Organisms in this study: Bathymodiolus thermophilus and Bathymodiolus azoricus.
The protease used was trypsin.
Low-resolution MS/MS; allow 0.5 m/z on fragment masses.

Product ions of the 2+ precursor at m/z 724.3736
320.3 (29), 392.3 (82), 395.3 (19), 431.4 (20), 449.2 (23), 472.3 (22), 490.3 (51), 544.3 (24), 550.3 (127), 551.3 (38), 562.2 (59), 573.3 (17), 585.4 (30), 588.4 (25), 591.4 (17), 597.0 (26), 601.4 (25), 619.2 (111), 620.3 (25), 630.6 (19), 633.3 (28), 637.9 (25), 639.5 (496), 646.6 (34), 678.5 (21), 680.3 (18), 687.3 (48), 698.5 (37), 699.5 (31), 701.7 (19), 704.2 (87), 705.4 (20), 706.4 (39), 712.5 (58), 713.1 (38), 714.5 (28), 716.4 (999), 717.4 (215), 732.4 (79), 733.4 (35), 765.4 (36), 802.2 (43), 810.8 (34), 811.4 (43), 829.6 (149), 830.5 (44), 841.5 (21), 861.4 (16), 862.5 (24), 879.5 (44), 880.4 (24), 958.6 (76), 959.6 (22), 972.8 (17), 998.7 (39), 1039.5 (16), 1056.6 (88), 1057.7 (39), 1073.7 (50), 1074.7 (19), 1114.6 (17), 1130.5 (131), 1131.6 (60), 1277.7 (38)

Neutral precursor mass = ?
1446.733 Da, which is the difference m/z − 1.00728 multiplied by 2.

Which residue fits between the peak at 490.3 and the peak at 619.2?
The interval measures 128.9 and matches glutamate (E), residue mass 129.0.

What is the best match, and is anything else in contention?
AVFGDEIPNIGSTK
Confidence: 99%

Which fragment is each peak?
392.3 [y4]; 472.3 [b5-H2O]; 490.3 [b5]; 619.2 [b6]; 620.3 [b6 isotope]; 639.5 [y12^2]; 698.5 [y7-H2O]; 714.5 [b7-H2O]; 716.4 [y7]; 717.4 [y7 isotope]; 732.4 [b7]; 733.4 [b7 isotope]; 829.6 [y8 or b8]; 958.6 [y9]; 959.6 [y9 isotope]; 1056.6 [b10]; 1057.7 [b10 isotope]; 1073.7 [y10]; 1074.7 [y10 isotope]; 1130.5 [y11]; 1131.6 [y11 isotope]; 1277.7 [y12]

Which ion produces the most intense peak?
The identity of the m/z 716.4 peak is y7: the last 7 residues (PNIGSTK), charge 1+.

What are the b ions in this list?
b5, b6, b7 and b10.

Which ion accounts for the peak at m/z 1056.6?
You are looking at b10 at m/z 1056.6, which corresponds to the first 10 residues (AVFGDEIPNI), charge 1+.

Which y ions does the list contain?
y4, y7, y9, y10, y11 and y12.